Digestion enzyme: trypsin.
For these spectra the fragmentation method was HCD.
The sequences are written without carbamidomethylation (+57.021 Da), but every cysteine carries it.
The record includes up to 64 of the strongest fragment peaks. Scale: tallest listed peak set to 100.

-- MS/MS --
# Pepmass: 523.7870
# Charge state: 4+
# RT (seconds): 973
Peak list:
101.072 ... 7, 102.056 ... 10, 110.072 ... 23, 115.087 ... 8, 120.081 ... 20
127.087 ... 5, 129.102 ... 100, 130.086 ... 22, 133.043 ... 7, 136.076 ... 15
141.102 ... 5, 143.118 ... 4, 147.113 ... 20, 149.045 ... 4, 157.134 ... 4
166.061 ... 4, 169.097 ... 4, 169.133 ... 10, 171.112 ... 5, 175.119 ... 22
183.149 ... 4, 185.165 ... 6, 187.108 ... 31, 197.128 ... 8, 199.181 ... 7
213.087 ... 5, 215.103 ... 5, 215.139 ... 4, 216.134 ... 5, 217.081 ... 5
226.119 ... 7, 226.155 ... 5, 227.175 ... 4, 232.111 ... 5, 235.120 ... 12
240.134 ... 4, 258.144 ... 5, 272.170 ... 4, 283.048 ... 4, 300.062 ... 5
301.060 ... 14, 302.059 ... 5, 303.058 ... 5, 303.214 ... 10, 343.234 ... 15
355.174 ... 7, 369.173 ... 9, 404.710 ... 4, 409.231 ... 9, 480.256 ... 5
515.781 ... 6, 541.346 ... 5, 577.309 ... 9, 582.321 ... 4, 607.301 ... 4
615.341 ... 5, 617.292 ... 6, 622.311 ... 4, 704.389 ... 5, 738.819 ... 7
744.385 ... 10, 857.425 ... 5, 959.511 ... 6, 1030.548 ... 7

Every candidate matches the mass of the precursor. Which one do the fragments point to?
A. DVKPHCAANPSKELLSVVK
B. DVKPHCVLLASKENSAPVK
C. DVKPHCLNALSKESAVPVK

Best fit: B
Ion types: b and y; matched: 4 for A, 11 for B and 5 for C.

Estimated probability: 99%
Fragment matches: imm. E 102.056, imm. H 110.072, y1-18 129.102, y1-17 130.086, imm. C(cam) 133.043, y1 147.113, a2 187.108, b2 215.103, y3 343.234, b6^2+ 369.173, y9^2+ 480.256, y10^2+ 515.781, b5 577.309, int(PHCVL) 607.301, y6 615.341, y7 744.385, y9 959.511, y10 1030.548